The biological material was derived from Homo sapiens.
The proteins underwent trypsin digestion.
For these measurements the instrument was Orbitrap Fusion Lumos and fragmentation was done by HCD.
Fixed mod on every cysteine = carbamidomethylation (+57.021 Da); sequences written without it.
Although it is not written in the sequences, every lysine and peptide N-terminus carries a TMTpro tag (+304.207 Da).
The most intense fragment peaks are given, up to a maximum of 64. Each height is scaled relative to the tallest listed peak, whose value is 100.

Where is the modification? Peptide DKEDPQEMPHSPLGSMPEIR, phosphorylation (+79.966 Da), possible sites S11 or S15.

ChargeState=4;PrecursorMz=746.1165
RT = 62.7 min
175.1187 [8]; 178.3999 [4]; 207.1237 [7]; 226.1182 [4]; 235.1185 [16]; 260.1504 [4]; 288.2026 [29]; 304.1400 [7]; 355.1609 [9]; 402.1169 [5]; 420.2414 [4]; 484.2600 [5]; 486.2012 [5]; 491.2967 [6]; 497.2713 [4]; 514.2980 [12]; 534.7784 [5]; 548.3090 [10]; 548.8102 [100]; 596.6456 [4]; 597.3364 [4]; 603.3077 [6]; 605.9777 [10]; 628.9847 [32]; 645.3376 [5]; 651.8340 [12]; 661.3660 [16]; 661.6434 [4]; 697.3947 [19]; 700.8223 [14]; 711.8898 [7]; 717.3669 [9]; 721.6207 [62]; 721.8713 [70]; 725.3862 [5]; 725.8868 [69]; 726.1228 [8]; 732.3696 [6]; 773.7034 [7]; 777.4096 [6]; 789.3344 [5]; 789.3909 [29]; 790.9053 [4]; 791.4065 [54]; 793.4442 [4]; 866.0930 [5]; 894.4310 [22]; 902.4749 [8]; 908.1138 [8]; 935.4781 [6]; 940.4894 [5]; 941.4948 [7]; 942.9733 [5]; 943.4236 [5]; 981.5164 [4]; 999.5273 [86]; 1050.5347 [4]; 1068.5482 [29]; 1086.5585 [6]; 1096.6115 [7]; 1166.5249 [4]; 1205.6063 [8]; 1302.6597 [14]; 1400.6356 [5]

Result: site S11, DKEDPQEMPHS(ph)PLGSMPEIR. Fits S11, not S15: y7 at 789.3909, y8 at 902.4749 and y9 at 999.5273.

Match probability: 99%
Peak annotations:
mz,ion
548.8102,b4^2+
999.5273,y9
721.8713,parent-98^4+ iso1
725.8868,b7^2+
721.6207,parent-98^4+
791.4065,b8^2+
789.3909,y7
288.2026,y2
1068.5482,y10-98
894.4310,y16-98^2+
661.3660,b6^2+
235.1185,int PH
1302.6597,y12-98
700.8223,y12^2+
514.2980,y4
651.8340,y12-98^2+
605.9777,b10^3+
355.1609,int PQE
717.3669,b7-17^2+
175.1187,y1
902.4749,y8
1205.6063,y11-98
1096.6115,b4
207.1237,int PH-28
603.3077,y11-98^2+
491.2967,b3^2+
732.3696,y6
942.9733,b11-98^2+
402.1169,int PHS(ph)
943.4236,y16^2+
486.2012,int PQEM
645.3376,y5
1400.6356,y12
534.7784,y10-98^2+
420.2414,b1
226.1182,int PQ
661.6434,b11^3+
1166.5249,y10
497.2713,y4-17
981.5164,y9-18
597.3364,b5^2+